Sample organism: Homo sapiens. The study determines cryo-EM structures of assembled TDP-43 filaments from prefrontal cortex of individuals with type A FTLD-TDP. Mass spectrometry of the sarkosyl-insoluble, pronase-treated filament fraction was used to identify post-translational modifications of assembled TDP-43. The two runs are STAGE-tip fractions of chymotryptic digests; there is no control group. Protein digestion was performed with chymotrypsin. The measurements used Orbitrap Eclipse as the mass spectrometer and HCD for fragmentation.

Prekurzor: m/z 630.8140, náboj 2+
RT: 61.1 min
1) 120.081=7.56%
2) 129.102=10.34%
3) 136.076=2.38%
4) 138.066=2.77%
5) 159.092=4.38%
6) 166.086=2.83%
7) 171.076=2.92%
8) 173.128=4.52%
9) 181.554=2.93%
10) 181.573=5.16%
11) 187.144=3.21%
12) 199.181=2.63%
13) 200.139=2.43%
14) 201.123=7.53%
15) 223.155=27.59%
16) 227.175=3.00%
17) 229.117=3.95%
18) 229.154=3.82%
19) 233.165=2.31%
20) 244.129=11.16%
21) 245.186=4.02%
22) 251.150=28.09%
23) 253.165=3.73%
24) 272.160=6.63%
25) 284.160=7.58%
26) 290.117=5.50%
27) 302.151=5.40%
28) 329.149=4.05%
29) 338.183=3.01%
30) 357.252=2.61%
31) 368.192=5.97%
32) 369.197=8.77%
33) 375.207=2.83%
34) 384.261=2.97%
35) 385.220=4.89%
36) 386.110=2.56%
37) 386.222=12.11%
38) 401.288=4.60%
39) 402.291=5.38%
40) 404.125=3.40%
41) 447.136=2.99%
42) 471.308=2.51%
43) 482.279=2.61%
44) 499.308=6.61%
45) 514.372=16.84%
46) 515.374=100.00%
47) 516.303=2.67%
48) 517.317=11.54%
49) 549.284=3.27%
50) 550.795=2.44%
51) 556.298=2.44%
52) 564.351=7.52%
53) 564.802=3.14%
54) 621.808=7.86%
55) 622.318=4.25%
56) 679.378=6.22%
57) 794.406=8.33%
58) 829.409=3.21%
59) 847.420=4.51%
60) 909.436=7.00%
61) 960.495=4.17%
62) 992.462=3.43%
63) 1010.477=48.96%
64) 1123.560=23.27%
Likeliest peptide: HLTDDDLLRY 0.99
Modifications: none | Calculated monoisotopic mass: 1259.6146 Da | Mass error: -0.9 ppm | Explained intensity: 34% | Bonds covered: 7 of 9 | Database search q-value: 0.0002
Peak annotations: 338.183 = y2; 564.351 = y4; 679.378 = y5; 794.406 = y6; 909.436 = y7; 1010.477 = y8; 1123.560 = y9; 251.150 = b2; 992.462 = y8-H2O; 223.155 = a2; 621.808 = prec-H2O++; 447.136 = int TDDD; 136.076 = imm Y